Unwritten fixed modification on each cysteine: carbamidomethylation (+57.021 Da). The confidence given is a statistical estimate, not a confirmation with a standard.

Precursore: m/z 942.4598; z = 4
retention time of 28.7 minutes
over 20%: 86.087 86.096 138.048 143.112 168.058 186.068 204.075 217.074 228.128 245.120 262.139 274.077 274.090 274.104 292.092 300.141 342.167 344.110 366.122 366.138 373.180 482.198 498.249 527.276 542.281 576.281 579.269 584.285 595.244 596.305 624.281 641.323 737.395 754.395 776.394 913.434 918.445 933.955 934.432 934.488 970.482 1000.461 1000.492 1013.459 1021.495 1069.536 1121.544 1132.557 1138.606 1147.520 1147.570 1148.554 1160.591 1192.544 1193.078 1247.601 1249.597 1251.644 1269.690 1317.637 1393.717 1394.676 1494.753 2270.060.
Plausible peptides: {"DLDSINLSEVALIGGGGDSSPFQTFVFSHSQEAVDK": "90%"}
PTMs: none | Molecular formula: C165H252N42O59 | Calculated mass: 3765.8010 Da | Mass error: +2.4 ppm | Share of listed intensity explained: 20% | Bond coverage: 9 of 35 | Protein: Efflux transporter (jhp_0554, Q9ZLM5) | Organism: Helicobacter pylori | Residues the ladder does not order: D1-S8, E9-I13, G16-S20, P21-V26, S30-V34, D35-K36
Annotated peaks: 86.096 = L/I immonium, 262.139 = y2, 776.394 = y7, 913.434 = y8, 933.955 = y16++, 970.482 = y28+++, 1000.461 = y9, 1147.520 = y10, 1192.544 = y23++, 2270.060 = y21

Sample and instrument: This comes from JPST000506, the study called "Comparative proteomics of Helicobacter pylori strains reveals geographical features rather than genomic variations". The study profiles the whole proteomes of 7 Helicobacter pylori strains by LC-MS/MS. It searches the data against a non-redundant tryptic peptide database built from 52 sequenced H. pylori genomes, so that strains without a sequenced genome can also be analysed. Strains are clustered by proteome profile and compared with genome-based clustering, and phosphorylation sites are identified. Experimental condition: organism: Helicobacter pylori. Enzymatic digestion was performed using trypsin.